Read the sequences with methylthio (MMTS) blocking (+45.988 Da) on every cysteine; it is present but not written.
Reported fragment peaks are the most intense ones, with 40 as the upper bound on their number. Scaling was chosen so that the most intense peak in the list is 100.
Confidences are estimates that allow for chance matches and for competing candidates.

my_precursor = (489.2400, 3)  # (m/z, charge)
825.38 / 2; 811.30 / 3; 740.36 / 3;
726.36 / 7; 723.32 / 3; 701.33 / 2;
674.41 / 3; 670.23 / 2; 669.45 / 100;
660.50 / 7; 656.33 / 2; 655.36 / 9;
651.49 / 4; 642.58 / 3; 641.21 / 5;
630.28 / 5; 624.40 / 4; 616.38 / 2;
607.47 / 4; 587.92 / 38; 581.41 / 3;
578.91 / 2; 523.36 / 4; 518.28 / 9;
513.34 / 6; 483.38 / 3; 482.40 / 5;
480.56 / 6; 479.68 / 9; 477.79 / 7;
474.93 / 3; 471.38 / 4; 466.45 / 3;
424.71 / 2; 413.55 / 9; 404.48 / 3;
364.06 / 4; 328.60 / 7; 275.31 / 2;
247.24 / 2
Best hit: KYCAEVAHNVSAK
Probability correct: 90%
Modifications: only the fixed ones
Elemental formula: C62H100N18O19S2
Calculated mass: 1464.6854 Da
Bonds covered: 9 of 12
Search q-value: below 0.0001
Precursor neutral mass: 1464.698 Da
Residues whose order the peaks leave open: N9-V10, S11-K13
Annotation: 413.55 [y8^2] | 477.79 [y9^2] | 513.34 [y10^2] | 518.28 [y5] | 581.41 [b10^2] | 587.92 [y11^2] | 641.21 [b5] | 655.36 [y6] | 656.33 [y6 13C] | 669.45 [y12^2] | 723.32 [b6-NH3] | 726.36 [y7] | 740.36 [b6] | 811.30 [b7] | 825.38 [y8]

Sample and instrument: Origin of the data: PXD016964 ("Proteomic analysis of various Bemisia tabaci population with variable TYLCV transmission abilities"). Taxon: Bemisia tabaci. The sample: material: whole adult insects; medium: cotton seedlings. The sample was digested using trypsin. The measurements were made on LTQ Orbitrap Velos. The fragment scans are low resolution (about ±0.5 m/z).